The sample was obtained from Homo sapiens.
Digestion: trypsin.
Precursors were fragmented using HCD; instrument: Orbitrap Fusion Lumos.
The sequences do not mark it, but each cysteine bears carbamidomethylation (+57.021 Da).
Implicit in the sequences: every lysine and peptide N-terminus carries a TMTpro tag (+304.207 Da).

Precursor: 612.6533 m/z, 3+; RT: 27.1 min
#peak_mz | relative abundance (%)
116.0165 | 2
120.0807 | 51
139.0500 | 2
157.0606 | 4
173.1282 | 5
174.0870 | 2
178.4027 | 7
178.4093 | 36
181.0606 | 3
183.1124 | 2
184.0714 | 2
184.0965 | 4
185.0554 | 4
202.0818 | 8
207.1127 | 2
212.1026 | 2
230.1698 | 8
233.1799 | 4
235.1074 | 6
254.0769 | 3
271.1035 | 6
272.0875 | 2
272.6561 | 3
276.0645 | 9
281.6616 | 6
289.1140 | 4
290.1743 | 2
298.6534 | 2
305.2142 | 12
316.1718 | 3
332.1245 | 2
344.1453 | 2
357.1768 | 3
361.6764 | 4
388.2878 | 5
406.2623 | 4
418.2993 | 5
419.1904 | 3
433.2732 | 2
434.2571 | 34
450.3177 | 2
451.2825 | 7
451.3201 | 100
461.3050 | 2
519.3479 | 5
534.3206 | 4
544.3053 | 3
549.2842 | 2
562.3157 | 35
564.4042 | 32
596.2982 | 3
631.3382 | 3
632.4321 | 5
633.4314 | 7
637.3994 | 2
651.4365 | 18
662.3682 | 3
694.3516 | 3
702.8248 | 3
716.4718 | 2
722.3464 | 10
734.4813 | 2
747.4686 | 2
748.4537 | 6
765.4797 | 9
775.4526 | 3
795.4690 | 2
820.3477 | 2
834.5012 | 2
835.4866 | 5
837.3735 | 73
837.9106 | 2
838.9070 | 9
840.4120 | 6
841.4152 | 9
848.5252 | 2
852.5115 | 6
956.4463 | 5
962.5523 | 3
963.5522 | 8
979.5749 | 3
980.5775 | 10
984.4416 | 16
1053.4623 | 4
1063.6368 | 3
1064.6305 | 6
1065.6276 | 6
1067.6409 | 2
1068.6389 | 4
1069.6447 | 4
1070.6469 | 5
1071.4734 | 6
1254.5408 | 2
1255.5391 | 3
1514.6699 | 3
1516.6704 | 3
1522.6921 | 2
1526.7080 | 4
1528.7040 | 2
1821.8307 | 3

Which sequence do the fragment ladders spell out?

Given a precursor m/z of 612.6533 and a charge of 3+, the neutral mass equals 1834.938 Da.

y ions read from the C-terminal end; the starting point is water plus a proton (19.018):
y1 451.3201: +432.3023 = K(+304.21)
y2 564.4042: +113.0841 = L/I
y3 651.4365: +87.0323 = S
y4 765.4797: +114.0432 = N
y5 852.5115: +87.0318 = S
What remains between the final y ion and the whole peptide (MH+)? 983.43 = an unresolved gap

From the N-terminus, the b series, with one proton (1.007) as its origin:
b1 434.2571: +433.2498 = E with the terminal +304.21
b2 562.3157: +128.0586 = Q
b3 722.3464: +160.0307 = C(+57.02)
b4 837.3735: +115.0271 = D
b5 984.4416: +147.0681 = F
b6 1071.4734: +87.0318 = S

The matching sequence is EQCDFSNSLK, which has a calculated mass of 1834.938 Da. Note that the steps do not separate L from I.

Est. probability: 99%
Fragment annotation: 120.0807 -> imm F | 174.0870 -> int. SN-28 | 184.0714 -> int. SN-18 | 202.0818 -> int. SN | 207.1127 -> int. FS-28 | 235.1074 -> int. FS | 271.1035 -> int. SNS-18 | 276.0645 -> int. CD | 289.1140 -> int. SNS | 305.2142 -> intact tag | 406.2623 -> a1 | 434.2571 -> b1 | 451.3201 -> y1 | 534.3206 -> a2 | 544.3053 -> b2-18 | 562.3157 -> b2 | 564.4042 -> y2 | 633.4314 -> y3-18 | 651.4365 -> y3 | 694.3516 -> a3 | 722.3464 -> b3 | 747.4686 -> y4-18 | 748.4537 -> y4-17 | 765.4797 -> y4 | 820.3477 -> b4-17 | 834.5012 -> y5-18 | 835.4866 -> y5-17 | 837.3735 -> b4 | 852.5115 -> y5 | 956.4463 -> a5 | 984.4416 -> b5 | 1053.4623 -> b6-18 | 1071.4734 -> b6 | 1254.5408 -> b8-18 | 1255.5391 -> b8-18 M+1